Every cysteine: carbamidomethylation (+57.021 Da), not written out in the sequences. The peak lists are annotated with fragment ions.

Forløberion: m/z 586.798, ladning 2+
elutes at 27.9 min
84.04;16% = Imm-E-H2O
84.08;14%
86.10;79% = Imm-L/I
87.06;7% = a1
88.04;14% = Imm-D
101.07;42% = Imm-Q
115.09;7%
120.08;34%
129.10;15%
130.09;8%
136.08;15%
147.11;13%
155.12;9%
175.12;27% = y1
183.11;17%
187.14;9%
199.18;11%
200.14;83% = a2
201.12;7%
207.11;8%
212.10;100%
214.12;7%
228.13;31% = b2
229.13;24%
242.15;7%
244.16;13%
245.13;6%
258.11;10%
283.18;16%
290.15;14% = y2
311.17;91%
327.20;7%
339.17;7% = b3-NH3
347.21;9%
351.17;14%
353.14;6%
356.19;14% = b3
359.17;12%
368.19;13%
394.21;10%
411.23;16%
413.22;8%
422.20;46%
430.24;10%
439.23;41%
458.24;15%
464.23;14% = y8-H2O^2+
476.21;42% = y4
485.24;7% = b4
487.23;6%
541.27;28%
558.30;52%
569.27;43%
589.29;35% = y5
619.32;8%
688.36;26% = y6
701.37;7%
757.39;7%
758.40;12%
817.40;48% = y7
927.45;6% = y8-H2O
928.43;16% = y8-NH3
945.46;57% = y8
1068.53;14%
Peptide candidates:
* NLQEVLGEDR (confidence 0.99)
Elemental formula: C48H81N15O19
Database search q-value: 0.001

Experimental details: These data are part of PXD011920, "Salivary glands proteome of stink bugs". Salivary glands of four mature females per species dissected, sonicated in extraction buffer, centrifuged; reduced, alkylated, 2D Clean-Up Kit, in-solution trypsin digestion; nanoLC-ESI Q Exactive Plus, positive mode. Sample conditions: material: salivary glands (mature females); extract: soluble protein, trypsin digest. Digestion enzyme: trypsin. The measurements were made on Q Exactive Plus.